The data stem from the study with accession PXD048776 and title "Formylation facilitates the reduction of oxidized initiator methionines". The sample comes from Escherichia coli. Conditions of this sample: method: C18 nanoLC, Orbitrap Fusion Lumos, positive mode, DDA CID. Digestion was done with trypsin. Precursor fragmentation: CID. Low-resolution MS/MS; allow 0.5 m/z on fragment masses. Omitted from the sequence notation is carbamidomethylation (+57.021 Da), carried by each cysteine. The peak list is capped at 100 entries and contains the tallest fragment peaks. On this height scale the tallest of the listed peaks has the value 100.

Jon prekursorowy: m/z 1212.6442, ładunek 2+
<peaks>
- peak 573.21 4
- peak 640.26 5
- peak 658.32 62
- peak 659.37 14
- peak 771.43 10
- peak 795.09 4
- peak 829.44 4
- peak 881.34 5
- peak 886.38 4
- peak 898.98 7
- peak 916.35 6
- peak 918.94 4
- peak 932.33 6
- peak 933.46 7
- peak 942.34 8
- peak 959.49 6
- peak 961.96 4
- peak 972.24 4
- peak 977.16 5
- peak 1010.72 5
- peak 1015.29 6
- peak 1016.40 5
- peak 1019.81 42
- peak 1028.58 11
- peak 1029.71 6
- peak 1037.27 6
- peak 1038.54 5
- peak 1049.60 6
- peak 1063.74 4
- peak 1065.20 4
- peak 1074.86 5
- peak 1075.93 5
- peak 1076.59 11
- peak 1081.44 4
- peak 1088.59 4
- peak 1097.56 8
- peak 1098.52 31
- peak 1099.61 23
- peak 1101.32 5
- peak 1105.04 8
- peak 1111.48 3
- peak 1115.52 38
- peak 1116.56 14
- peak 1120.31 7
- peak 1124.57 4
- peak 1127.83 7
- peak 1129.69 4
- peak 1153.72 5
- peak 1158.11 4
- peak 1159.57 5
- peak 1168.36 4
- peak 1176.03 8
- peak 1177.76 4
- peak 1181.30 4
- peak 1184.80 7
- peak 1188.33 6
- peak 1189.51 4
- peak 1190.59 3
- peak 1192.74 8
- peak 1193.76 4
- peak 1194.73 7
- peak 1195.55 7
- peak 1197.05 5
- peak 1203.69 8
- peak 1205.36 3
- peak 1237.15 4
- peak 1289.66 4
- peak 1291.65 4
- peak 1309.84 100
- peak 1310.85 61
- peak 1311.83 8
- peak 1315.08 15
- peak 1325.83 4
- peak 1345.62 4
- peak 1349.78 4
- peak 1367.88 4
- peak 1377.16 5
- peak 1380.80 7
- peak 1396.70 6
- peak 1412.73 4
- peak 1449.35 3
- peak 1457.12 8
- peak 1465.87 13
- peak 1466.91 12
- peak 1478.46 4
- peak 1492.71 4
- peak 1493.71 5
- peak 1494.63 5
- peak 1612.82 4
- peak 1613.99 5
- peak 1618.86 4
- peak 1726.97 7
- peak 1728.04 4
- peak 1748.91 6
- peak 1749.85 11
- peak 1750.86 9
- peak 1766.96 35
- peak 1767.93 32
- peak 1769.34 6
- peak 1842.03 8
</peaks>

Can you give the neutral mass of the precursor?
2423.274 Da, where the mass equals 2 times (m/z − 1.00728).

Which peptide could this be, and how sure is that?
SGELPVDNFGVPLAGSLIPWIDK [confident]

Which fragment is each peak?
1309.84 → y12
658.32 → y5
1310.85 → y12 isotope
1019.81 → y19(2+)
1115.52 → b11
1766.96 → b18
1767.93 → b18 isotope
1098.52 → b11-17
1099.61 → y10
659.37 → y5 isotope
1116.56 → b11 isotope
1465.87 → y14
1466.91 → y14 isotope
1076.59 → y20(2+)
1028.58 → y9
1749.85 → b18-17
771.43 → y6
1750.86 → b18-17 isotope
1203.69 → prec-18(2+)
1097.56 → b11-18
942.34 → b9-17
1842.03 → y17
1195.55 → b12-17
1726.97 → y16
1194.73 → y11-18
1029.71 → y9 isotope
959.49 → b9
1748.91 → b18-18
1396.70 → b14
1613.99 → y15 isotope
1612.82 → y15
1728.04 → y16 isotope
1291.65 → y12-18

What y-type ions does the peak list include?
y5, y6, y9, y10, y12, y14, y15, y16, y17, y19 and y20.

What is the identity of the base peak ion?
The ion y12 gives the peak at m/z 1309.84; it corresponds to the last 12 residues (PLAGSLIPWIDK), charge 1+.

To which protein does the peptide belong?
Aspartate-semialdehyde dehydrogenase (asd, P0A9R0), residues 210 to 232.